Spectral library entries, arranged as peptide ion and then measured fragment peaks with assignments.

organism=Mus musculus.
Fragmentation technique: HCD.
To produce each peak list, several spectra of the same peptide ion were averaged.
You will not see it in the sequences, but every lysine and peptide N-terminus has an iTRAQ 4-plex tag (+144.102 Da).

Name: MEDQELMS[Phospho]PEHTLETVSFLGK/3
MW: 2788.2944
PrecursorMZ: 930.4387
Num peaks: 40
110.072 90 imm H
120.081 23 imm F
126.055 27
136.076 19
138.055 77
145.110 55 tag ion
163.121 21
168.066 38
186.076 19
204.087 52
290.088 22
291.216 60 y1
348.238 100 y2
366.141 16
405.193 19 b2
461.323 48 y3
520.222 83 b3
608.394 32 y4
648.279 25 b4
679.386 19 y11-H2O^2
695.424 78 y5
713.318 16
727.317 28 b11-H3PO4^2
768.835 18
769.335 24
777.323 73 b5
777.842 21 b12-H3PO4^2
794.494 27 y6
890.407 51 b6
892.114 30
895.542 40 y7
897.786 22 prec-H3PO4^3
898.118 49 prec-H3PO4^3 13C
898.756 19
899.404 21
1024.589 38 y8
1090.469 27 b8-H3PO4
1137.667 31 y9
1238.719 26 y10
1316.566 18 b10-H3PO4
ID confidence: 99%